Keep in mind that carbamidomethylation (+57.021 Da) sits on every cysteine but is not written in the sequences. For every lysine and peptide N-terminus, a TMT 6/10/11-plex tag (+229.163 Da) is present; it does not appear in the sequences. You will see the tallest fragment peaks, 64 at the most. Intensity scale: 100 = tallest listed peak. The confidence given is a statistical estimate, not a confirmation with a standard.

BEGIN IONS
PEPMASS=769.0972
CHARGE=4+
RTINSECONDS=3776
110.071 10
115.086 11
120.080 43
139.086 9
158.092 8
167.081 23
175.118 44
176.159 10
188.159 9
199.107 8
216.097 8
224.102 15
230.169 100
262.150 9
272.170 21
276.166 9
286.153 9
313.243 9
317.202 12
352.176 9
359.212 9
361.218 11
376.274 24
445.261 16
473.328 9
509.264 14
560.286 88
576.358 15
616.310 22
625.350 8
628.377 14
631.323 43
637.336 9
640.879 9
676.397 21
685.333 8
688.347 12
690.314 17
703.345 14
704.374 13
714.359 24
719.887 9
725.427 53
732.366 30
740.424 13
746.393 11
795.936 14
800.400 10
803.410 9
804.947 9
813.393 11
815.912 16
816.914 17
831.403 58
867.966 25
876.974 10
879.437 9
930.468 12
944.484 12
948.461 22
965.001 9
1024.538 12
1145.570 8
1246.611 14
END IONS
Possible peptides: {"SQDATFS[Phospho]PGS[Phospho]EQAEKS[Phospho]PGPIVSR": 0.98}
Elemental formula: C116[13C]8H202N31[15N]2O51P3; Theoretical neutral mass: 3072.3649 Da; Error: -1.7 ppm; Protein match: Zinc finger C3HC-type protein 1 (ZC3HC1, Q86WB0); Residues: 329-351; Neutral mass: 3072.360 Da; Order taken from the database: S7-E14, K15-S16, G18-I20
Annotated peaks: 120.080: F immonium; 158.092: y1-NH3; 175.118: y1; 230.169: intact tag; 262.150: y2; 317.202: b1; 361.218: y3; 445.261: b2; 560.286: b3; 576.358: y9-H3PO4++; 625.350: y9++; 628.377: y6; 631.323: b4; 640.879: y10-H3PO4++; 676.397: y11-H3PO4++; 704.374: a5; 714.359: b5-H2O; 725.427: y7; 732.366: b5; 740.424: y12-H3PO4++; 804.947: y13-H3PO4++; 879.437: b6; 948.461: b7-H3PO4

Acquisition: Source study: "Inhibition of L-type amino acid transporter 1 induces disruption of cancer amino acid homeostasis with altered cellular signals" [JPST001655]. The biological source of the sample is Homo sapiens. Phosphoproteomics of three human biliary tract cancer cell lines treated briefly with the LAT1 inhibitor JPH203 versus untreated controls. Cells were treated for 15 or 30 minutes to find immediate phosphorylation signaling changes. Sample details: material: biliary tract cancer cells; strain: KKU-055; time: 30 min; extract: Fe(III)-IMAC phosphopeptide enrichment. The protease here was trypsin. For these measurements the instrument was Q Exactive.